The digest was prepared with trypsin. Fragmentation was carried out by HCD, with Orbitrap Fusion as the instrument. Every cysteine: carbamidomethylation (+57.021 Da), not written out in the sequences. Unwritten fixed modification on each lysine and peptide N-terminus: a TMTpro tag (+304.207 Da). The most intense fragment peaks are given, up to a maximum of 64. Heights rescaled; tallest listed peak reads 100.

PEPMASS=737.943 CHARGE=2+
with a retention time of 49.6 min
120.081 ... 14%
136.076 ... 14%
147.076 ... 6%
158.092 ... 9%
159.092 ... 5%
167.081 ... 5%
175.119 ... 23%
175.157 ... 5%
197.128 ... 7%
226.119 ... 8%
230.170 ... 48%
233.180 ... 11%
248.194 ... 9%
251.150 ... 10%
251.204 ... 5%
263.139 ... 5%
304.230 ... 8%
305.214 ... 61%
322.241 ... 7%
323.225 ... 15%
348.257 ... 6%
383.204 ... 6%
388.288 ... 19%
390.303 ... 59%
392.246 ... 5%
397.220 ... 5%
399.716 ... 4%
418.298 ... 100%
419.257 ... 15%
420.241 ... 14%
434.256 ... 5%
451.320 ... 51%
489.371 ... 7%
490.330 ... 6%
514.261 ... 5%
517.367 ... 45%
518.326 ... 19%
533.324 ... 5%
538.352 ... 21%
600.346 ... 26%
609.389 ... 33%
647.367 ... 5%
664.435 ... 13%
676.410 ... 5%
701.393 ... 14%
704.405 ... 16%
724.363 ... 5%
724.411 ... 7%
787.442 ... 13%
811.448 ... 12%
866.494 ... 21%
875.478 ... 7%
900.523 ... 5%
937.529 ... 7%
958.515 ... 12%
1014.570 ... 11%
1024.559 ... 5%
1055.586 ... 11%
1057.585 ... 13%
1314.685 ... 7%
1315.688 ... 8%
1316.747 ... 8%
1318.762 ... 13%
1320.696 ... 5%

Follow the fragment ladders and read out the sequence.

Given a precursor m/z of 737.943 and a charge of 2+, the neutral mass equals 1473.871 Da.

y series, read from the C-terminus, starting from water plus a proton (19.018):
y1 451.320: +432.302 = K(+304.21)
y2 538.352: +87.032 = S
y3 609.389: +71.037 = A
y4 724.411: +115.022 = D
y5 811.448: +87.037 = S
y6 958.515: +147.067 = F
y7 1057.585: +99.070 = V
What is left from the last y ion to MH+: 417.29 = L/I with the terminal +304.21

b series read N-terminus first; origin at a proton (1.007):
b1 418.298: +417.291 = L/I with the terminal +304.21
b2 517.367: +99.069 = V
b3 664.435: +147.068 = F
b5 866.494: +202.059 = a gap that fits A + M, or D + S (order open)
b6 937.529: +71.035 = A
b7 1024.559: +87.030 = S
From the final b ion to the whole peptide (MH+ minus water): 432.31 = K(+304.21)

Peptide match IVFSDASK; calc. mass 1473.869 Da. The ladders do not distinguish L from I.

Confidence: secure, 99%
Fragment matches: 120.08 (imm. F), 305.21 (intact tag), 390.30 (a1), 397.22 (y5-H2O²⁺), 418.30 (b1), 451.32 (y1), 489.37 (a2), 517.37 (b2), 538.35 (y2), 609.39 (y3), 664.44 (b3), 724.41 (y4), 811.45 (y5), 866.49 (b5), 937.53 (b6), 958.52 (y6), 1024.56 (b7), 1057.59 (y7)